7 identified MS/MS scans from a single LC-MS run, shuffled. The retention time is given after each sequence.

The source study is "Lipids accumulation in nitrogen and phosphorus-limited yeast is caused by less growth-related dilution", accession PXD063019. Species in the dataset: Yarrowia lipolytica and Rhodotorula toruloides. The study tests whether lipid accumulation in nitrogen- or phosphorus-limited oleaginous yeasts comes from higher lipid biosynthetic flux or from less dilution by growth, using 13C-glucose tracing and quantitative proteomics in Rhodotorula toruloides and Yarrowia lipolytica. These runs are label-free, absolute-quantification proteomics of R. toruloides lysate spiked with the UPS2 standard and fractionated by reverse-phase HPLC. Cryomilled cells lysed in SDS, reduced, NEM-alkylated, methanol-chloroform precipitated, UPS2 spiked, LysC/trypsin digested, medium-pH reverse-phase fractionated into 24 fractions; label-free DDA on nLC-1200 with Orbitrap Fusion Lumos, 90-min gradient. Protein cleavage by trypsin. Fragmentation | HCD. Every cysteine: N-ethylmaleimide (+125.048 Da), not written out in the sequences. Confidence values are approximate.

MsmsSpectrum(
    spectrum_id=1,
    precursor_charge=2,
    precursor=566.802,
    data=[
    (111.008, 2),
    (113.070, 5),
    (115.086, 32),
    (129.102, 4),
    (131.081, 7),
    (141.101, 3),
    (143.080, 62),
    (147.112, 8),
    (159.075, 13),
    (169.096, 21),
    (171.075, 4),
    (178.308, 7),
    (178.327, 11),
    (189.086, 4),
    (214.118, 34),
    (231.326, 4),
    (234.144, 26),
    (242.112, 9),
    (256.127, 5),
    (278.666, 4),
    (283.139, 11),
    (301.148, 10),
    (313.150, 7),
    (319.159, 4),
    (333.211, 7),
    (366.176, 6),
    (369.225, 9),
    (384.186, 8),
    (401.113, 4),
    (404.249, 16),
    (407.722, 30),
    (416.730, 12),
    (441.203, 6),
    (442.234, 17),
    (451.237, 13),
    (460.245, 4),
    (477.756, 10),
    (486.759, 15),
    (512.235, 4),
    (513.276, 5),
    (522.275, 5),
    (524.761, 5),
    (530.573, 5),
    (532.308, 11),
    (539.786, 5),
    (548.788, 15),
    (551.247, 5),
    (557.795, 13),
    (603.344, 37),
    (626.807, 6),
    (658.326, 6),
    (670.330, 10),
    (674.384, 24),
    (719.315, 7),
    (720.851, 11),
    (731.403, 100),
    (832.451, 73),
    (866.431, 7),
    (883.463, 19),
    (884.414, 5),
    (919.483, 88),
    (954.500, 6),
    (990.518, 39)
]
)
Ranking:
  AAASTGAAQAVSK - 99%
Explained peaks: 115.09 a2; 129.10 y1-H2O; 131.08 int AS-CO; 143.08 b2; 147.11 y1; 159.08 int AS; 171.08 int ST-H2O; 189.09 int ST; 214.12 b3; 234.14 y2; 283.14 b4-H2O; 301.15 b4; 333.21 y3; 384.19 b5-H2O; 404.25 y4; 407.72 y9-H2O(2+); 416.73 y9(2+); 441.20 b6-H2O; 451.24 y10-H2O(2+); 460.25 y10(2+); 486.76 y11-H2O(2+); 522.28 y12-H2O(2+); 532.31 y5; 557.80 prec-H2O(2+); 603.34 y6; 674.38 y7; 731.40 y8; 832.45 y9; 919.48 y10; 990.52 y11
Retention time: 16.8 min

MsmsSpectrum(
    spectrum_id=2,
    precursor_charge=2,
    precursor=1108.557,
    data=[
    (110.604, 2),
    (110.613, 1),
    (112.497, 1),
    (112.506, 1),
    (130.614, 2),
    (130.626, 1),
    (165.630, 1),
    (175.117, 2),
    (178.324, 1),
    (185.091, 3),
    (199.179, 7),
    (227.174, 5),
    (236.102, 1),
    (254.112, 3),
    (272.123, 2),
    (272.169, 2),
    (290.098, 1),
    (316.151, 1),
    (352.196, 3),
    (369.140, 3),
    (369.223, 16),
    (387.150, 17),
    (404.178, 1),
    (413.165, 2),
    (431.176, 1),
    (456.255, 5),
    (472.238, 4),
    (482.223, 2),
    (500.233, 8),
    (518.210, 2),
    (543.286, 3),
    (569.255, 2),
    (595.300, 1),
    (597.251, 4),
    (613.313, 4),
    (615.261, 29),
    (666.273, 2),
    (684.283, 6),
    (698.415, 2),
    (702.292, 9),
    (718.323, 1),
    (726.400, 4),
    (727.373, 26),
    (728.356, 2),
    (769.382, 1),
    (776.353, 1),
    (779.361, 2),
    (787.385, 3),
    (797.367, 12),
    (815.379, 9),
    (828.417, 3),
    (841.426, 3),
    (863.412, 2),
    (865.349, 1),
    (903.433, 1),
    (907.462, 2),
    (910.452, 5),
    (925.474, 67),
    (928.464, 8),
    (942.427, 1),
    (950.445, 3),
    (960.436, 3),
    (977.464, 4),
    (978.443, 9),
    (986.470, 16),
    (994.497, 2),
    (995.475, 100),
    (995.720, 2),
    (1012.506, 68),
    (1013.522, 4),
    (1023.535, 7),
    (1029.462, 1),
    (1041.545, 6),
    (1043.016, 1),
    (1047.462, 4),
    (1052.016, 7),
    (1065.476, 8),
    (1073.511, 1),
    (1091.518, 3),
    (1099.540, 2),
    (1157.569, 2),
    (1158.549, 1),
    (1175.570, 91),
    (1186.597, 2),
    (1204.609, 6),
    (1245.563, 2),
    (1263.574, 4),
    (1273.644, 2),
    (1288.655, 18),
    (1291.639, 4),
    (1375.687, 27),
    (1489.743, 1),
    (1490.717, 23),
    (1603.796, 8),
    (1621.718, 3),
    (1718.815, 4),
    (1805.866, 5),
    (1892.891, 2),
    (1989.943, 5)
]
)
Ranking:
  LLPSSDLDSIYSPTPSSSPPR - 99%
Explained peaks: 175.12 y1; 185.09 int PS; 199.18 a2; 227.17 b2; 254.11 int PSS-H2O; 272.12 int PSS; 272.17 y2; 290.10 int SSD; 316.15 int SDL; 352.20 y3-NH3; 369.22 y3; 387.15 int PSSD; 431.18 int SDLD; 456.26 y4; 500.23 int PSSDL; 543.29 y5; 595.30 b6-H2O; 613.31 b6; 615.26 int PSSDLD; 726.40 b7; 727.37 y7; 828.42 y8; 841.43 b8; 903.43 y17(2+); 907.46 y9-H2O; 910.45 b9-H2O; 925.47 y9; 928.46 b9; 986.47 y19-H2O(2+); 994.50 y10-H2O; 995.48 y19(2+); 1012.51 y10; 1023.54 b10-H2O; 1041.55 b10; 1043.02 y20-H2O(2+); 1052.02 y20(2+); 1099.54 prec-H2O(2+); 1157.57 y11-H2O; 1158.55 y11-NH3; 1175.57 y11; 1186.60 b11-H2O; 1204.61 b11; 1273.64 b12-H2O; 1288.66 y12; 1291.64 b12; 1375.69 y13; 1489.74 b14; 1490.72 y14; 1603.80 y15; 1718.82 y16; 1805.87 y17; 1892.89 y18; 1989.94 y19
Retention time: 66.2 min

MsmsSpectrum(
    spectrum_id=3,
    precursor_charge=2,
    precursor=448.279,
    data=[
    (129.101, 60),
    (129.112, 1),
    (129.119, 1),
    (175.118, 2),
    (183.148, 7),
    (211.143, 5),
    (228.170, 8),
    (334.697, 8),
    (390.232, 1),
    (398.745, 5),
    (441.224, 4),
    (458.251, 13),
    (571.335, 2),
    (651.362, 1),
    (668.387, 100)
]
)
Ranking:
  VKPLPWR - 99%
Explained peaks: 129.11 Imm-R; 175.12 y1; 211.14 b2-NH3; 228.17 b2; 334.70 y5(2+); 390.23 y6-NH3(2+); 398.75 y6(2+); 441.22 y3-NH3; 458.25 y3; 571.34 y4; 651.36 y5-NH3; 668.39 y5
Retention time: 37.2 min

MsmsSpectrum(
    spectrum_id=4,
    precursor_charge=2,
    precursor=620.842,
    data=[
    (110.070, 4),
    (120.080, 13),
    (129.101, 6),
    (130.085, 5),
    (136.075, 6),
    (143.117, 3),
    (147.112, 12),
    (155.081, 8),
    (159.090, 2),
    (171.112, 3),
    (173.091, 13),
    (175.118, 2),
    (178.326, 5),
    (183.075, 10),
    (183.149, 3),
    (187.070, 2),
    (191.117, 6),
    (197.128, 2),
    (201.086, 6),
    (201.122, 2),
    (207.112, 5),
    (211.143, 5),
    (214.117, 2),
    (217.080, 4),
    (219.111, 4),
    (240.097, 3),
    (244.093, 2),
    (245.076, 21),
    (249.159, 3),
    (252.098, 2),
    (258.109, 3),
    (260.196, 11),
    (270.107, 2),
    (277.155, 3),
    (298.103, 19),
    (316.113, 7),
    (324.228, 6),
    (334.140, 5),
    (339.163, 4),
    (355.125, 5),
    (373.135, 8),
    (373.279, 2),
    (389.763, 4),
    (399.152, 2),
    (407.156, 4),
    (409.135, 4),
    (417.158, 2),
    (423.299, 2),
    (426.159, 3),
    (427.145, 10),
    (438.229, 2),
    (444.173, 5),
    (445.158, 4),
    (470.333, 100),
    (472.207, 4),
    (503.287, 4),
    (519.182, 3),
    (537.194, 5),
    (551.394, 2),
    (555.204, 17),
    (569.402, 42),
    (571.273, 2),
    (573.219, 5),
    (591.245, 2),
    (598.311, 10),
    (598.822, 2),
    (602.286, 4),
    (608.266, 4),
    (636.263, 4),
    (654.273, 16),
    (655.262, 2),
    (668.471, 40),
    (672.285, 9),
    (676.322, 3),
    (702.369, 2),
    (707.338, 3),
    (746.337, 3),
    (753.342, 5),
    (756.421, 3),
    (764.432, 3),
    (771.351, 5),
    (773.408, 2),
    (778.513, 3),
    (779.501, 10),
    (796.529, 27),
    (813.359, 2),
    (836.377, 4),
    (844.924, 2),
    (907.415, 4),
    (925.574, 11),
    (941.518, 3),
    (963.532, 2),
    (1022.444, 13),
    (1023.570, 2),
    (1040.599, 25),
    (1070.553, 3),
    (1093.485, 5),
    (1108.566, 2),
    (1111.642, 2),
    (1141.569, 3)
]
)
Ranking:
  EADEQVVPLLK - 99%
Explained peaks: 129.10 y1-H2O; 130.09 y1-NH3; 147.11 y1; 173.09 a2; 183.08 b2-H2O; 183.15 int PL-CO; 187.07 int AD; 197.13 int VP; 201.09 b2; 211.14 int PL; 217.08 int DE-CO; 240.10 int EQ-H2O; 245.08 int DE; 258.11 int EQ; 260.20 y2; 298.10 b3-H2O; 316.11 b3; 324.23 int PLL; 355.13 int DEQ-H2O; 373.14 int DEQ; 373.28 y3; 423.30 int VPLL; 427.15 b4-H2O; 444.17 int ADEQ; 445.16 b4; 470.33 y4; 472.21 int DEQV; 555.20 b5-H2O; 569.40 y5; 573.22 b5; 654.27 b6-H2O; 655.26 b6-NH3; 668.47 y6; 672.29 b6; 753.34 b7-H2O; 771.35 b7; 779.50 y7-NH3; 796.53 y7; 925.57 y8; 1023.57 y9-NH3; 1040.60 y9; 1111.64 y10
Retention time: 60.8 min

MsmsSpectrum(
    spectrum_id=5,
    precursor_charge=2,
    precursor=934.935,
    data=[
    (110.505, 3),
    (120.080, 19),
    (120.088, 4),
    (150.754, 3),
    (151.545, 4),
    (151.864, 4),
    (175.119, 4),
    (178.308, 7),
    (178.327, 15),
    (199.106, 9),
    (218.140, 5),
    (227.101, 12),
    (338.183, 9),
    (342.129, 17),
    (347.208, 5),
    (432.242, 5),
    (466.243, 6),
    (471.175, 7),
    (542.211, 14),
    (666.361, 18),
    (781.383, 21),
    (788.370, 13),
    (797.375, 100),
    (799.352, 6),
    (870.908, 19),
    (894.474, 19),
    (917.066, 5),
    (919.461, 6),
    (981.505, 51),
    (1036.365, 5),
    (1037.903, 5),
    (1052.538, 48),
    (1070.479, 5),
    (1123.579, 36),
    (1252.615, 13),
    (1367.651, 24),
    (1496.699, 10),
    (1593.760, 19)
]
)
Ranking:
  AGFPEDEAASLDSLQYR - 99%
Explained peaks: 120.08 Imm-F; 175.12 y1; 338.18 y2; 342.13 int PED; 466.24 y3; 471.18 int PEDE; 542.21 int PEDEA; 666.36 y5; 781.38 y6; 788.37 y14-H2O(2+); 797.38 y14(2+); 870.91 y15(2+); 894.47 y7; 981.51 y8; 1052.54 y9; 1070.48 b11-H2O; 1123.58 y10; 1252.62 y11; 1367.65 y12; 1496.70 y13; 1593.76 y14
Retention time: 67.9 min

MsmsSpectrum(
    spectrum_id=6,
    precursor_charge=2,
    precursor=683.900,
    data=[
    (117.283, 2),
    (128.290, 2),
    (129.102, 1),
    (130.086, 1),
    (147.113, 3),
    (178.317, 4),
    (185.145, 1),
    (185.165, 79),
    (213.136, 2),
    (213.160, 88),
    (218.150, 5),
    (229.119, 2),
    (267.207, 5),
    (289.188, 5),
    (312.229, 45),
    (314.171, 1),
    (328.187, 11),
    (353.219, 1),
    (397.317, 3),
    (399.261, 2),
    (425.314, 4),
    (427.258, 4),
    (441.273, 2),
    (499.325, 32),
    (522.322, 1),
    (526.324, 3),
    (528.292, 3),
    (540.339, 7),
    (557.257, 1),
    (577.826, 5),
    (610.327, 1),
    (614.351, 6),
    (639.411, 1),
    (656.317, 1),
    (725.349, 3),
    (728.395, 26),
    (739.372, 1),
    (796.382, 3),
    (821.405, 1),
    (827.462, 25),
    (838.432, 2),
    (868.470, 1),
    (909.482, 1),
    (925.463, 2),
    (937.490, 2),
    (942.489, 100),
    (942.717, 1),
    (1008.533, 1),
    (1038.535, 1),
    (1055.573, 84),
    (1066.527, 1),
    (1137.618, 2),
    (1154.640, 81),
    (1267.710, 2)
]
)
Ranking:
  VIVIDVNDPLAAK - 99%
Explained peaks: 129.10 y1-H2O; 130.09 y1-NH3; 147.11 y1; 185.17 a2; 213.16 b2; 218.15 y2; 229.12 int ID; 289.19 y3; 312.23 b3; 328.19 int VID; 353.22 int PLAA; 397.32 a4; 425.31 b4; 427.26 int VIDV; 441.27 int IVID; 499.33 y5; 528.29 y10(2+); 540.34 b5; 577.83 y11(2+); 614.35 y6; 639.41 b6; 728.40 y7; 827.46 y8; 868.47 b8; 925.46 y9-NH3; 942.49 y9; 1055.57 y10; 1137.62 y11-NH3; 1154.64 y11
Retention time: 72.3 min

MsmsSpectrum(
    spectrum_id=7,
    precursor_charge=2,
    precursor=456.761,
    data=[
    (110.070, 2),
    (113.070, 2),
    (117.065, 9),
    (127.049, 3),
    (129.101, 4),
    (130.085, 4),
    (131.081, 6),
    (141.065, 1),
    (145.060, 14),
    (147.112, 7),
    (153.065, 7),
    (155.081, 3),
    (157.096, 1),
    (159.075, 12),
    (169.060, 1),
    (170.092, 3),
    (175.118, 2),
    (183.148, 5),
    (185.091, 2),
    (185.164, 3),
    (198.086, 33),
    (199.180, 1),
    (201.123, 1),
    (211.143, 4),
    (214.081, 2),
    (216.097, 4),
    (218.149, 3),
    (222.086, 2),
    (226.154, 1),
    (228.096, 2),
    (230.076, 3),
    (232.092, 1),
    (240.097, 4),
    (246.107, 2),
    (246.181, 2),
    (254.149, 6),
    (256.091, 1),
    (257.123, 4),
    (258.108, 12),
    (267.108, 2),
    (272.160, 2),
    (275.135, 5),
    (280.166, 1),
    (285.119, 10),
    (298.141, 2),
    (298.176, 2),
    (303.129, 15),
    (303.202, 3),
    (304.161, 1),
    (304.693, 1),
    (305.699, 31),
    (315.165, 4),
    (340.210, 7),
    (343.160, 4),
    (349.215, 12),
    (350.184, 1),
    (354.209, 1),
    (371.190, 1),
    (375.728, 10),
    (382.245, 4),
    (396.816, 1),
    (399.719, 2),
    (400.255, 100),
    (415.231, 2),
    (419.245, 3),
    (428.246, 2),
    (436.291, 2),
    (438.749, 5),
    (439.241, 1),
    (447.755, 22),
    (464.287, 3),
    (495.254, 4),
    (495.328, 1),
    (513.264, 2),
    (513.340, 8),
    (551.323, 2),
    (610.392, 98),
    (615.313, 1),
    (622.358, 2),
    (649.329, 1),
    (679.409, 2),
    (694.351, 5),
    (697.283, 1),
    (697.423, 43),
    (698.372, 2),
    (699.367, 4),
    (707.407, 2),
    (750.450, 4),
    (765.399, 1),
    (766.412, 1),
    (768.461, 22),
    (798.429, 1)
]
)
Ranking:
  GSASPIPGVK - 99%
Explained peaks: 117.07 a2; 127.05 b2-H2O; 129.10 y1-H2O; 130.09 y1-NH3; 131.08 int SA-CO; 141.07 int SA-H2O; 145.06 b2; 147.11 y1; 155.08 int PG; 157.10 int GV; 159.08 int SA; 183.15 int PI-CO; 185.09 int SP; 198.09 b3-H2O; 211.14 int PI; 216.10 b3; 228.10 int SAS-H2O; 246.11 int SAS; 246.18 y2; 254.15 int PGV; 275.14 a4; 280.17 int SPI-H2O; 285.12 b4-H2O; 298.18 int SPI; 303.13 b4; 303.20 y3; 305.70 y6(2+); 340.21 y7-H2O(2+); 343.16 int SASP; 349.22 y7(2+); 375.73 y8-H2O(2+); 382.25 y4-H2O; 400.26 y4; 419.25 y9-H2O(2+); 428.25 y9(2+); 447.76 prec-H2O(2+); 464.29 int PIPGV; 495.25 b6-H2O; 513.26 b6; 513.34 y5; 610.39 y6; 649.33 b8-H2O; 679.41 y7-H2O; 697.42 y7; 750.45 y8-H2O; 766.41 b9; 768.46 y8
Retention time: 36.2 min